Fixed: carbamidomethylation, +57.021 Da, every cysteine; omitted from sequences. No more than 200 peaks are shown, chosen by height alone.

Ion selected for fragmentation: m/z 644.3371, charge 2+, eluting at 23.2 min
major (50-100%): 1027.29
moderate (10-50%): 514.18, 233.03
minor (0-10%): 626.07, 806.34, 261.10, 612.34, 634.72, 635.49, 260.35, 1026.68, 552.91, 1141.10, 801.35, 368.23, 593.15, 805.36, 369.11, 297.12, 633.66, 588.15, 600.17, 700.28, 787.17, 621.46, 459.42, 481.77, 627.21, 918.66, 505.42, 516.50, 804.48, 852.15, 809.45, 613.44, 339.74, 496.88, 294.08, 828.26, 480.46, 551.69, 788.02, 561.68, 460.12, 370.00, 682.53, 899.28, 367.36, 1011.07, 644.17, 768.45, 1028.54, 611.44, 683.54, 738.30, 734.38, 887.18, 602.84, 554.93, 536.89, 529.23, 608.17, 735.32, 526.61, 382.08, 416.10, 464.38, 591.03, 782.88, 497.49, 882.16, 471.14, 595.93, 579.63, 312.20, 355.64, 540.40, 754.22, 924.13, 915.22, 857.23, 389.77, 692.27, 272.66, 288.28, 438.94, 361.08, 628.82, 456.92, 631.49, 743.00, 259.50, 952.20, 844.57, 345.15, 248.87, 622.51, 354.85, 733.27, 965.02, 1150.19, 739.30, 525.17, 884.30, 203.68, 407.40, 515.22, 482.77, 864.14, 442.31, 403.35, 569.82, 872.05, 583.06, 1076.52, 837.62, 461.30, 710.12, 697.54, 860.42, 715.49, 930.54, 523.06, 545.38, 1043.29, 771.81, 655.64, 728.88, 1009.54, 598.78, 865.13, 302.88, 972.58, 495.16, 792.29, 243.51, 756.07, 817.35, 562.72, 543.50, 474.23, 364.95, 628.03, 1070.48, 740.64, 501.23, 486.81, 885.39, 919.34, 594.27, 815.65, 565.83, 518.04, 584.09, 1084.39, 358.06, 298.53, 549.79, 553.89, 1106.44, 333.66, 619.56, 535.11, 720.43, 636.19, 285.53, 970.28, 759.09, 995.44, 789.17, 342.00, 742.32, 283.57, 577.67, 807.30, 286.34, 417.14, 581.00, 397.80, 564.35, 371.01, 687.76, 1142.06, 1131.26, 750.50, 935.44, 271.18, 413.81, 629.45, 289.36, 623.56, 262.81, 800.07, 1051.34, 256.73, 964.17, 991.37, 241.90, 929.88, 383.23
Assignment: M[Oxidation]LPENVQAEIK (99%)
Modified residues: oxidation on M1; Formula: C55H94N14O19S; Calculated mass: 1286.6540 Da; Backbone bonds with an ion: 4 of 10; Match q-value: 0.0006; Protein match: Phosphoribosylformylglycinamidine cyclo-ligase (purM, A0A2T5IIF6); Protein positions: 260-270; Protein's organism: Trichococcus patagoniensis
Assigned peaks: y9 (1027.29), y9 2+ (514.18), a2 (233.03), b2 (261.10), y2 (260.35), y7 (801.35), y5 (588.15), b6 (700.28)

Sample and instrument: The sample analysed here came from Trichococcus patagoniensis. Recorded for this sample: strain: DSM 18806T; material: cells; treatment: growth at 30 °C; extract: French press lysate, in-gel tryptic digest; fraction: gel slice c. The digestion used trypsin. Peptides were fragmented with CID and the spectra were recorded on LTQ Orbitrap. Fragments were measured at unit resolution, so match them within 0.5 m/z.